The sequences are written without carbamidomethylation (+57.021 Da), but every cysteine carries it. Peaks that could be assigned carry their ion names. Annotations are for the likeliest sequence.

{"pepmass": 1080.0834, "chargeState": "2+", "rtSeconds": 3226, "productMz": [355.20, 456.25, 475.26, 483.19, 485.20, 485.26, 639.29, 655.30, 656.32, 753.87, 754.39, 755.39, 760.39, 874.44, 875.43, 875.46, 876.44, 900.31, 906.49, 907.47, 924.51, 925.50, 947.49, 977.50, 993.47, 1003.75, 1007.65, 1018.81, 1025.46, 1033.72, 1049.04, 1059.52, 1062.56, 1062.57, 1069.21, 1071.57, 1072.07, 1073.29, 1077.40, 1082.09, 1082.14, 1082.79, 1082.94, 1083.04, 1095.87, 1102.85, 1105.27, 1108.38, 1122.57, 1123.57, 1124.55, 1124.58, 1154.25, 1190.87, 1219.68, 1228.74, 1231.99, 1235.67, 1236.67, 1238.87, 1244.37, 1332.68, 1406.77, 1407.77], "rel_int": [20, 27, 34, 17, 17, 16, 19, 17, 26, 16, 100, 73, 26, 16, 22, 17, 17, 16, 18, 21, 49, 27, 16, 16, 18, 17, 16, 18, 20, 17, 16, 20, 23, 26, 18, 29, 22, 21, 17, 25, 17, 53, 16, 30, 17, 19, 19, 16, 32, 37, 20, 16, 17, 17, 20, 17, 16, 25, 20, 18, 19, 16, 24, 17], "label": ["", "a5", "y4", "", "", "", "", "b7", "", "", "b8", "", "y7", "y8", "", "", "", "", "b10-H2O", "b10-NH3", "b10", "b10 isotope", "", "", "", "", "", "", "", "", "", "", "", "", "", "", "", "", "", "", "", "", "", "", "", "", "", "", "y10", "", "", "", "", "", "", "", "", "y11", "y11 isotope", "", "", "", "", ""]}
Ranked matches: {"EGLLAGNVGLIFTNGDLNTIK": "90%"}
Calculated mass: 2158.1634 Da; Precursor error: -5.2 ppm; Explained intensity: 28%; Bond coverage: 7 of 20; Precursor neutral mass: 2158.152 Da

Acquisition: Taxonomy: Euglena gracilis. Sample details: strain: NIES-48; material: cells; treatment: anaerobic (sealed, dark, no shaking, 2 days); medium: nitrogen-free modified Cramer-Myers medium pH 3.5; extract: K-epsilon-GG ubiquitin remnant peptide enrichment; method: timsTOF HT, 60 min gradient, DDA. enzyme=trypsin. Fragment tolerance: 0.5 m/z.